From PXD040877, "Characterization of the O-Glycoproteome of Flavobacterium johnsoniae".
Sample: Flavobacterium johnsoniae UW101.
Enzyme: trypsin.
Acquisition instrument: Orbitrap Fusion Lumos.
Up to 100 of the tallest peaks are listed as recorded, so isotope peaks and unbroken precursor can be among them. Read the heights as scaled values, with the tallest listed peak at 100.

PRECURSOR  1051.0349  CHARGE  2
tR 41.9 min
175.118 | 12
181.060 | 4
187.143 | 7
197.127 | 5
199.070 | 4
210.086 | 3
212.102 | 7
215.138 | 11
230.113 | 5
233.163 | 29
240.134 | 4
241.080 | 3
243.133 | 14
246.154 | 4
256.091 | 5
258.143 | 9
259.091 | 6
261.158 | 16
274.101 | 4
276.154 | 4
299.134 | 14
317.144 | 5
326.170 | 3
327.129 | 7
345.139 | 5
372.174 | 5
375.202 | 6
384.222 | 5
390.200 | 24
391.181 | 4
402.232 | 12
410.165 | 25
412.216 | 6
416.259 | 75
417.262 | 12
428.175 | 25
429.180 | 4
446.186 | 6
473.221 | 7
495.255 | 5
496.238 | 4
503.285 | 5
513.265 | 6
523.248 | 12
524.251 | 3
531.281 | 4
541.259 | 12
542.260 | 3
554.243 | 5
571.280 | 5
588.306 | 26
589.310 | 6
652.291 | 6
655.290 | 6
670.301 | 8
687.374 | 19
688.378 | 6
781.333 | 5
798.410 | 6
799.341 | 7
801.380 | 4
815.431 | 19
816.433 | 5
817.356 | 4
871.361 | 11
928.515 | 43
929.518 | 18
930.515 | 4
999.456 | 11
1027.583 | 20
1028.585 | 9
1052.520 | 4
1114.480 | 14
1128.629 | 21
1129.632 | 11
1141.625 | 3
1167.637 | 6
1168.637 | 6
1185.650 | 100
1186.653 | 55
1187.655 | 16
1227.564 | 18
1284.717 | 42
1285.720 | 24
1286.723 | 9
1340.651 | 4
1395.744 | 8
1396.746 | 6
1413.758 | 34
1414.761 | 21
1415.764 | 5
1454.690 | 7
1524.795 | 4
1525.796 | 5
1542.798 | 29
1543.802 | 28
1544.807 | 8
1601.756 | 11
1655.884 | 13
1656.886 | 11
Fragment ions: 175.12 is y1 +R | 246.15 is y2 +A | 416.26 is y4 +GI | 531.28 is y5 +D | 588.31 is y6 +G | 687.37 is y7 +V | 815.43 is y8 +Q | 928.52 is y9 +L | 1027.58 is y10 +V | 1128.63 is y11 +T | 1185.65 is y12 +G | 1284.72 is y13 +V | 1413.76 is y14 +E | 1542.80 is y15 +E | 1655.88 is y16 +L | 274.10 is b3 +ESG | 345.14 is b4 +A | 446.19 is b5 +T | 817.36 is b8 +LEE | 571.28 is y6-NH3 | 798.41 is y8-NH3 | 1167.64 is y12-H2O | 1395.74 is y14-H2O | 1524.80 is y15-H2O | 199.07 is b2-H2O | 256.09 is b3-H2O | 327.13 is b4-H2O | 428.18 is b5-H2O | 541.26 is b6-H2O | 670.30 is b7-H2O | 799.34 is b8-H2O | 317.14 is a4 | 187.14 is int(TL-CO) | 197.13 is int(TL-H2O) | 212.10 is int(GAT-H2O) | 215.14 is int(TL) | 230.11 is int(GAT) | 240.13 is int(VGT-H2O) | 241.08 is int(EE-H2O) | 243.13 is int(LE) | 258.14 is int(VGT) | 259.09 is int(EE) | 372.17 is int(LEE) | 473.22 is int(TLEE) | 417.26 is y4 M+1 | 429.18 is b5-H2O M+1 | 542.26 is b6-H2O M+1 | 589.31 is y6 M+1 | 688.38 is y7 M+1 | 816.43 is y8 M+1 | 929.52 is y9 M+1 | 930.52 is y9 M+2 | 1028.59 is y10 M+1 | 1129.63 is y11 M+1 | 1168.64 is y12-H2O M+1 | 1186.65 is y12 M+1 | 1187.66 is y12 M+2 | 1285.72 is y13 M+1 | 1286.72 is y13 M+2 | 1396.75 is y14-H2O M+1 | 1414.76 is y14 M+1 | 1415.76 is y14 M+2 | 1525.80 is y15-H2O M+1 | 1543.80 is y15 M+1 | 1544.81 is y15 M+2 | 1656.89 is y16 M+1
Likeliest peptide: ESGATLEEVGTVLQVGDGIAR (prob. 99%)
PTMs: none
Molecular formula: C88H149N25O34
Calculated mass: 2100.0699 Da
Error: -7.0 ppm
Intensity explained: 76%
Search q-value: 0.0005
Protein match: ATP synthase subunit alpha (atpA, A5FL34)
Species: Flavobacterium johnsoniae
Precursor neutral mass: 2100.055 Da
Cleavage: one end was not made by the enzyme
Order not fixed by the main ion series: E1-G3, G18-I19